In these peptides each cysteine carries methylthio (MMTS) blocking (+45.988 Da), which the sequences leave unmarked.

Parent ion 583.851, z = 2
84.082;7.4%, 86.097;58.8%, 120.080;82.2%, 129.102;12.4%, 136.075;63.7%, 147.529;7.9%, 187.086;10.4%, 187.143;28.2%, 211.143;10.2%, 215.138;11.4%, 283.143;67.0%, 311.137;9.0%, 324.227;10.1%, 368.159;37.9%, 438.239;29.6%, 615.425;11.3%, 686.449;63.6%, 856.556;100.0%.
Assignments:
615.425 y5
686.449 y6 +A
856.556 y8 +GI
311.137 b2 +FY
368.159 b3 +G
283.143 a2
187.143 int(IT-CO)
215.138 int(IT)
86.097 imm(L/I)
120.080 imm(F)
136.075 imm(Y)
Interpretation: FYGIALLITR
Probability: 90%
Mods: none | Formula: C57H91N13O13 | Monoisotopic mass: 1165.6859 Da | Explained intensity: 86% | Bond coverage: 4 of 9 | Protein: Nucleoporin NUP170 (NUP170, P38181) | Residues the ladder does not order: F1-Y2, L6-R10

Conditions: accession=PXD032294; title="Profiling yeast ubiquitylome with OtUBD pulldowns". Source organism: Saccharomyces cerevisiae. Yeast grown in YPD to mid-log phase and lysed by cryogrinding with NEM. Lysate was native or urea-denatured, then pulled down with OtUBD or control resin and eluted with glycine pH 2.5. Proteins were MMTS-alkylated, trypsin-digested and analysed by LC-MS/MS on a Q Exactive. The sample: material: whole cell lysate, affinity pulldown eluate; medium: YPD; time: mid-exponential phase. The sample was digested using trypsin. Mass spectrometer used: Q Exactive.